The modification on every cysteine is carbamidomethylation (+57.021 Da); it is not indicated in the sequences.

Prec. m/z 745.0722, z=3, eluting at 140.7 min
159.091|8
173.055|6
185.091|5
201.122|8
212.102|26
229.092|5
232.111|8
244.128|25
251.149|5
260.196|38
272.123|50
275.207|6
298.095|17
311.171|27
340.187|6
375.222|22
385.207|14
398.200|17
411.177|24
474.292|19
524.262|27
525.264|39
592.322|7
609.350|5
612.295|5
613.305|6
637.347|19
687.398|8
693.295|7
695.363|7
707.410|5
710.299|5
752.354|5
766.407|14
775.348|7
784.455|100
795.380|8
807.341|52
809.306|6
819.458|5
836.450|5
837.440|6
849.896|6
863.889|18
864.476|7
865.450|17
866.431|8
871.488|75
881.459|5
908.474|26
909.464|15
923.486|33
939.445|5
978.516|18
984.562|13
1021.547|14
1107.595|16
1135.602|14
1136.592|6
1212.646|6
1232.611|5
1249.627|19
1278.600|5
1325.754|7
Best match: DGVLICHLLNNLSPNVVDLK - 99%
Mods: only the fixed ones
Share of listed intensity explained: 69%
Backbone bonds with an ion: 14 of 19
Stretches of unproven order: D1-G2, I5-H7, N15-V16, L19-K20
Interpreted peaks:
- b2, 173.055
- SP internal, 185.091
- LS internal, 201.122
- PN internal, 212.102
- NN internal, 229.092
- a3, 244.128
- HL internal, 251.149
- y2, 260.196
- b3, 272.123
- CH internal, 298.095
- PNV internal, 311.171
- y3, 375.222
- b4, 385.207
- b7^2, 398.200
- ICH internal, 411.177
- y4, 474.292
- LICH internal, 524.262
- PNVVD internal, 525.264
- y6, 687.398
- y7, 784.455
- b7, 795.380
- y8, 871.488
- b8, 908.474
- b18-H2O^2, 978.516
- y9, 984.562
- b9, 1021.547
- a10, 1107.595
- b10, 1135.602
- y11, 1212.646
- b11-NH3, 1232.611
- b11, 1249.627
- y12, 1325.754

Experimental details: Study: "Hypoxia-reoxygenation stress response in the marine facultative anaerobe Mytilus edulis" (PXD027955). Organism: Mytilus edulis. Enzyme: trypsin. MS used: Q Exactive.